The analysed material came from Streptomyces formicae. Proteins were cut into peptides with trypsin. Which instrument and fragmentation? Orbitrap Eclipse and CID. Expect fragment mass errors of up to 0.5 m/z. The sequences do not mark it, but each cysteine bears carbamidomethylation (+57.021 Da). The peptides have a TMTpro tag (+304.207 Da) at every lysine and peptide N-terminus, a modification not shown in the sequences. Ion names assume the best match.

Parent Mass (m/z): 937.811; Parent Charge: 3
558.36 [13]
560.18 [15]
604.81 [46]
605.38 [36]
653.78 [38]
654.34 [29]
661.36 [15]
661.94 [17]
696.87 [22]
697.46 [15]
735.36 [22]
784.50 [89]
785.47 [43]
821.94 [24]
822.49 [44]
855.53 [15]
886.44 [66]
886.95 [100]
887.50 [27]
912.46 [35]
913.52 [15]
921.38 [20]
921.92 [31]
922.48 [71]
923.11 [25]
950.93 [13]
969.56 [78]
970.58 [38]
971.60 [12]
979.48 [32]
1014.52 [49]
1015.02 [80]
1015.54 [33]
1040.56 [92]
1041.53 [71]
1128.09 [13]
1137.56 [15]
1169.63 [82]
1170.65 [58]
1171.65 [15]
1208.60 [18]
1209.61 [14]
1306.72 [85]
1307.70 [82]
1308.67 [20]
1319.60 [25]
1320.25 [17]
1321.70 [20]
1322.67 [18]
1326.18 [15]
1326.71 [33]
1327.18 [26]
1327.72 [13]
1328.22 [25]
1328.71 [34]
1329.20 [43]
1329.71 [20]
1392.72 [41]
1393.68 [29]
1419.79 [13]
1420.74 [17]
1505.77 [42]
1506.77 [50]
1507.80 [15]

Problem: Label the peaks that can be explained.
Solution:
m/z 558.36: y5
m/z 784.50: y7
m/z 855.53: y8
m/z 912.46: y9
m/z 969.56: y10
m/z 1040.56: y11
m/z 1169.63: y12
m/z 1306.72: y13
m/z 653.78: y13^2
m/z 1419.79: y14
m/z 735.36: b4
m/z 1137.56: b7
m/z 1208.60: b8
m/z 1321.70: b9
m/z 1392.72: b10
m/z 1505.77: b11
m/z 821.94: b12^2
m/z 886.44: b13^2
m/z 921.92: b14^2
m/z 950.93: b15^2
m/z 979.48: b16^2
m/z 1014.52: b17^2
m/z 1319.60: b23^2
m/z 785.47: y7+i
m/z 913.52: y9+i
m/z 970.58: y10+i
m/z 1041.53: y11+i
m/z 1170.65: y12+i
m/z 1209.61: b8+i
m/z 1307.70: y13+i
m/z 1322.67: b9+i
m/z 1393.68: b10+i

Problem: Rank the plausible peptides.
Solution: AQACWSEALAIHEAGGAPEAAQLR
How sure: 99%
Competing matches: nothing close

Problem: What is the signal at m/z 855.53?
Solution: m/z 855.53 is identified as y8, representing the last 8 residues (APEAAQLR), charge 1+.

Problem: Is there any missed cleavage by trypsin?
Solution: There are none.

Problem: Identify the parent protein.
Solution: OmpR/PhoB-type domain-containing protein (KY5_3514, A0A291QA76), residues 960 to 983.